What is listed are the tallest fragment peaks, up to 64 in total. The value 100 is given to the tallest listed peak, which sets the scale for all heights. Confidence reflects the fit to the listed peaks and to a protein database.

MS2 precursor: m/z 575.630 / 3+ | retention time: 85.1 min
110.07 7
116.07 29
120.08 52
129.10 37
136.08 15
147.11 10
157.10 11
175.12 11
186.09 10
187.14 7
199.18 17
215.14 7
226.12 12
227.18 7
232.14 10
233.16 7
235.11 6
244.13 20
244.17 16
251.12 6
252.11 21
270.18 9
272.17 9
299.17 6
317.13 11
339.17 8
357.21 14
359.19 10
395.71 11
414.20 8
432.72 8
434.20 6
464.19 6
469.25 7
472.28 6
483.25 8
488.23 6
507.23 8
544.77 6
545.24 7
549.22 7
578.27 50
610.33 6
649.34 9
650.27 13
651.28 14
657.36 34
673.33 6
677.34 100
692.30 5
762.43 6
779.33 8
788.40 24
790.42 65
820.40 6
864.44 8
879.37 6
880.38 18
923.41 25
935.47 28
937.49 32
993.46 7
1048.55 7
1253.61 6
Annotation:
y1: 116.07
y2: 244.17
y3: 359.19
y4: 472.28
y6: 657.36
y7: 788.40
y8: 935.47
y9: 1048.55
b2: 252.11
b5: 507.23
b6: 578.27
b7: 677.34
b7 2+: 339.17
b8: 790.42
b8 2+: 395.71
b9: 937.49
b9 2+: 469.25
b12: 1253.61
a7: 649.34
a8: 762.43
GQ internal: 186.09
N[+0.9840]K internal: 244.13
GQI internal: 299.17
MGQ internal: 317.13
IN[+0.9840]K internal: 357.21
GQIN[+0.9840] internal: 414.20
FMGQ internal: 464.19
Imm-H: 110.07
Imm-F: 120.08
First choice: HNPTGAVLFMGQIN[+0.9840]KP - 99%
Formula: C77H121N21O22S
Cleavages seen: 11 of 15
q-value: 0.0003
Species: Homo sapiens
Neutral mass: 1723.868 Da
Order not fixed by the main ion series: H1-N2, P3-G5, G11-Q12

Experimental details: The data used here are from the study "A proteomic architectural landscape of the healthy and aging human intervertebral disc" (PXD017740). The biological material was derived from Homo sapiens. The digesting enzyme was trypsin. Spectra from Orbitrap Fusion Lumos, fragmentation method HCD.